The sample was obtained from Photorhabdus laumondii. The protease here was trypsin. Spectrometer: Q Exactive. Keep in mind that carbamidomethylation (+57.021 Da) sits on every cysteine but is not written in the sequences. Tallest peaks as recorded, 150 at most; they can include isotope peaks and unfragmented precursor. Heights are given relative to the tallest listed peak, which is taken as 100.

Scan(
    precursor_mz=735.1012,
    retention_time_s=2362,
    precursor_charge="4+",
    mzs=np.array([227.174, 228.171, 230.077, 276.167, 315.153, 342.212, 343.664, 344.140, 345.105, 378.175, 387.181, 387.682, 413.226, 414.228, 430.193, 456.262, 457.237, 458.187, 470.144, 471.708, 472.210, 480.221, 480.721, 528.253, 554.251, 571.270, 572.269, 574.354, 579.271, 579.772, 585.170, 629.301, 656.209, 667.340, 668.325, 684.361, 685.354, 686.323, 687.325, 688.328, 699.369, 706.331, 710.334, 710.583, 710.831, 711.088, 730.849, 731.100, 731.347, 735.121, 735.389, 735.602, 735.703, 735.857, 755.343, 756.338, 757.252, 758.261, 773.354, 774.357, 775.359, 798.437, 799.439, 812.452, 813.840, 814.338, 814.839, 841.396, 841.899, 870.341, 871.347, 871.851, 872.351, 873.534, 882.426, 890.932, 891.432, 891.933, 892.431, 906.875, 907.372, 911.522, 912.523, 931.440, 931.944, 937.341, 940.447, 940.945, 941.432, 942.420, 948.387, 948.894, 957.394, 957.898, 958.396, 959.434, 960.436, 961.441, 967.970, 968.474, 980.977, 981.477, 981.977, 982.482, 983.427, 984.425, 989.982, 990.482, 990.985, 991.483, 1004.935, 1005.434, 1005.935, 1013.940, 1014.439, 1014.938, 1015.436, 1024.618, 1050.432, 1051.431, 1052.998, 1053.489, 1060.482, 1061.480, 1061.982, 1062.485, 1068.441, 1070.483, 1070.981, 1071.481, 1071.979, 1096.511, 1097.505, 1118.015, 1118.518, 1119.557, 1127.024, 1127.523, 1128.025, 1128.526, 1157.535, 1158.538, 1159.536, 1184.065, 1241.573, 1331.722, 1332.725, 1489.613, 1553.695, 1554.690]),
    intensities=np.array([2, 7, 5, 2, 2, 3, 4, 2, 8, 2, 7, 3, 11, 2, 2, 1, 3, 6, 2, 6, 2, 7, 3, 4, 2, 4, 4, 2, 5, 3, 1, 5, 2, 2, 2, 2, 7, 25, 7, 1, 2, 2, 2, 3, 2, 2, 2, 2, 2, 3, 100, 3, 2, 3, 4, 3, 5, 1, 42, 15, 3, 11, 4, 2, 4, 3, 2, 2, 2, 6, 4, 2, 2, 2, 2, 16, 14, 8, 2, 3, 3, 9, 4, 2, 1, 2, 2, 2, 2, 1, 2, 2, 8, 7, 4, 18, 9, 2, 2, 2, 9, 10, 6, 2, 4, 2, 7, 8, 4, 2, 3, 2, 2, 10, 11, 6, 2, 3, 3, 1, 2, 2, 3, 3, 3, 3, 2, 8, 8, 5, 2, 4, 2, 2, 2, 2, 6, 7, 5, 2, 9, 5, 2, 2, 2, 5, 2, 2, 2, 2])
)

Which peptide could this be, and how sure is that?
1. VKNDDILILTADHGCDPTWSGTDHTR (near certain, 99%)

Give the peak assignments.
276.167 y(2), 413.226 y(3), 528.253 y(4), 629.301 y(5), 315.153 y(5) 2+, 686.323 y(6), 343.664 y(6) 2+, 773.354 y(7), 387.181 y(7) 2+, 959.434 y(8), 480.221 y(8) 2+, 1060.482 y(9), 1157.535 y(10), 579.271 y(10) 2+, 1489.613 y(13), 813.840 y(14) 2+, 906.875 y(16) 2+, 957.394 y(17) 2+, 1013.940 y(18) 2+, 1070.483 y(19) 2+, 1127.024 y(20) 2+, 710.334 y(25) 4+, 228.171 b(2), 342.212 b(3), 457.237 b(4), 572.269 b(5), 685.354 b(6), 798.437 b(7), 911.522 b(8), 456.262 b(8) 2+, 890.932 b(16) 2+, 989.982 b(18) 2+, 755.343 y(7)-H2O, 378.175 y(7)-H2O 2+, 941.432 y(8)-H2O, 471.708 y(8)-NH3 2+, 948.387 y(17)-H2O 2+, 1004.935 y(18)-H2O 2+, 1061.480 y(19)-H2O 2+, 667.340 b(6)-H2O, 668.325 b(6)-NH3, 882.426 b(16)-NH3 2+, 980.977 b(18)-H2O 2+, 1118.015 b(20)-NH3 2+, 730.849 prec-NH3 4+, 227.174 int(IL), 230.077 int(ND), 344.140 int(DDI), 345.105 int(NDD), 458.187 int(NDDI), 470.144 int(DHGC), 387.682 y(7) 2+ iso1, 414.228 y(3) iso1, 472.210 y(8)-NH3 2+ iso1, 480.721 y(8) 2+ iso1, 579.772 y(10) 2+ iso1, 687.325 y(6) iso1, 688.328 y(6) iso2, 710.583 y(25) 4+ iso1, 710.831 y(25) 4+ iso2, 711.088 y(25) 4+ iso3, 731.100 prec-NH3 4+ iso1, 731.347 prec-NH3 4+ iso2, 756.338 y(7)-H2O iso1, 774.357 y(7) iso1, 775.359 y(7) iso2, 799.439 b(7) iso1, 814.338 y(14) 2+ iso1, 814.839 y(14) 2+ iso2, 891.432 b(16) 2+ iso1, 891.933 b(16) 2+ iso2, 892.431 b(16) 2+ iso3, 907.372 y(16) 2+ iso1, 912.523 b(8) iso1, 942.420 y(8)-H2O iso1, 948.894 y(17)-H2O 2+ iso1, 957.898 y(17) 2+ iso1, 958.396 y(17) 2+ iso2, 960.436 y(8) iso1, 961.441 y(8) iso2, 981.477 b(18)-H2O 2+ iso1, 981.977 b(18)-H2O 2+ iso2, 982.482 b(18)-H2O 2+ iso3, 990.482 b(18) 2+ iso1, 990.985 b(18) 2+ iso2, 991.483 b(18) 2+ iso3, 1005.434 y(18)-H2O 2+ iso1, 1005.935 y(18)-H2O 2+ iso2, 1014.439 y(18) 2+ iso1, 1014.938 y(18) 2+ iso2, 1015.436 y(18) 2+ iso3, 1061.982 y(19)-H2O 2+ iso1, 1062.485 y(19)-H2O 2+ iso2, 1070.981 y(19) 2+ iso1, 1071.481 y(19) 2+ iso2, 1071.979 y(19) 2+ iso3, 1118.518 b(20)-NH3 2+ iso1, 1127.523 y(20) 2+ iso1, 1128.025 y(20) 2+ iso2, 1128.526 y(20) 2+ iso3, 1158.538 y(10) iso1, 1159.536 y(10) iso2